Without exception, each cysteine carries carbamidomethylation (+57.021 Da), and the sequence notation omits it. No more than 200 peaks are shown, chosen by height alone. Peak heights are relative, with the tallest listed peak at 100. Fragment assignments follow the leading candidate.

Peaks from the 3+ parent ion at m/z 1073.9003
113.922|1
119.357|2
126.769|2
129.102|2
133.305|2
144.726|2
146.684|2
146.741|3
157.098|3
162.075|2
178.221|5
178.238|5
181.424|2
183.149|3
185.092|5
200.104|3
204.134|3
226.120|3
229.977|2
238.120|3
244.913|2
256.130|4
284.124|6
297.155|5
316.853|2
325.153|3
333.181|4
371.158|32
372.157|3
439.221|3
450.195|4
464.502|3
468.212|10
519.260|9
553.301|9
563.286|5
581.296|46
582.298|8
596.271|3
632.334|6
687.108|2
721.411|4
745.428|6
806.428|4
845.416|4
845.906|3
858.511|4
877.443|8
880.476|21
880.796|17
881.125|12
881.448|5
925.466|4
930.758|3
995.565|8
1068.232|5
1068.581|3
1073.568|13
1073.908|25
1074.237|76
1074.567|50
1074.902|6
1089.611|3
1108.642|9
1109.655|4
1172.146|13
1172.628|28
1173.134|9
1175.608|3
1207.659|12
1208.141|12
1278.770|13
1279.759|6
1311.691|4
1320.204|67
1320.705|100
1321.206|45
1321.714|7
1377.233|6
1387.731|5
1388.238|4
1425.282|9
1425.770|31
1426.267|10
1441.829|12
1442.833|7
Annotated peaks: 204.134 -> y2 +GK | 333.181 -> y3 +E | 519.260 -> y4 +W | 632.334 -> y5 +L | 745.428 -> y6 +L | 858.511 -> y7 +L | 995.565 -> y8 +H | 1108.642 -> y9 +L | 1278.770 -> y11 +GL | 1441.829 -> y12 +Y | 721.411 -> y12^2 | 1172.146 -> y21^2 | 1207.659 -> y22^2 +A | 1320.204 -> y24^2 +PQ | 1425.282 -> y26^2 +PI | 185.092 -> b2 +SP | 256.130 -> b3 +A | 371.158 -> b4 +D | 468.212 -> b5 +P | 581.296 -> b6 +I | 877.443 -> b9 +PQA | 129.102 -> y1-18 | 1311.691 -> y24-17^2 | 238.120 -> b3-18 | 450.195 -> b5-18 | 563.286 -> b6-18 | 157.098 -> a2 | 553.301 -> a6 | 1068.232 -> p-17^3 | 1073.908 -> p^3 | 200.104 -> int. QA | 226.120 -> int. PQ | 284.124 -> int. PAD | 297.155 -> int. PQA | 582.298 -> b6 iso1 | 1074.237 -> p^3 iso1 | 1074.567 -> p^3 iso2 | 1074.902 -> p^3 iso3 | 1109.655 -> y9 iso1 | 1320.705 -> y24^2 iso1 | 1321.206 -> y24^2 iso2 | 1321.714 -> y24^2 iso3 | 1442.833 -> y12 iso1
Putative peptide: SPADPIPQAPAMSIETTAYGLLHLLLWEGK, firm, 99%
PTMs: none
Molecular formula: C148H231N35O43S
Calculated monoisotopic mass: 3218.6686 Da
Precursor error: +3.3 ppm
Order taken from the database: S1-P2, P7-Q8, P10-A18, G20-L21, G29-K30

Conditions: The digest was prepared with trypsin. Spectra from Orbitrap Fusion Lumos, fragmentation method HCD.